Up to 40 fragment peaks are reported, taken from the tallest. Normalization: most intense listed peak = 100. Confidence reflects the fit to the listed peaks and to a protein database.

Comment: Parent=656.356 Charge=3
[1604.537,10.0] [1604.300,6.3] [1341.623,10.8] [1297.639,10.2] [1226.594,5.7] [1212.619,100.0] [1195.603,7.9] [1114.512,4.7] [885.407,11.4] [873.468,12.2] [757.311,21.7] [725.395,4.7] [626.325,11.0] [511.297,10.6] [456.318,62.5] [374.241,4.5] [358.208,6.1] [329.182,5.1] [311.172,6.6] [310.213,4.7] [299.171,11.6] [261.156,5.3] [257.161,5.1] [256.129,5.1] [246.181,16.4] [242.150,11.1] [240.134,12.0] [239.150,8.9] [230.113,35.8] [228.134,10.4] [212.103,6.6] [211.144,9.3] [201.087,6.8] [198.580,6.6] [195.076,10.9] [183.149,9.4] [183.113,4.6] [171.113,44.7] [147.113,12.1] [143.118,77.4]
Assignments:
a2 143.118
y1 147.113
b2 171.113
internal-PI-28 183.149
internal-PI 211.144
internal-PN 212.103
internal-VAG 228.134
internal-TQ 230.113
b3 242.150
y2 246.181
internal-QK 257.161
b4 299.171
internal-PIV 310.213
internal-VTQ-18 311.172
internal-VTQ 329.182
internal-TQK 358.208
y4 456.318
y8 873.468
y11-17 1195.603
y11 1212.619
Peptide call: AVAGVTQKPNQSTNDPIVK [good]
Mods: none
Explained intensity: 73%
Bonds covered: 8 of 18
Species: Schistosoma mansoni
Peptide ends: one end was not made by the enzyme

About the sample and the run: Taxonomy: Schistosoma mansoni. The proteins had been digested by trypsin.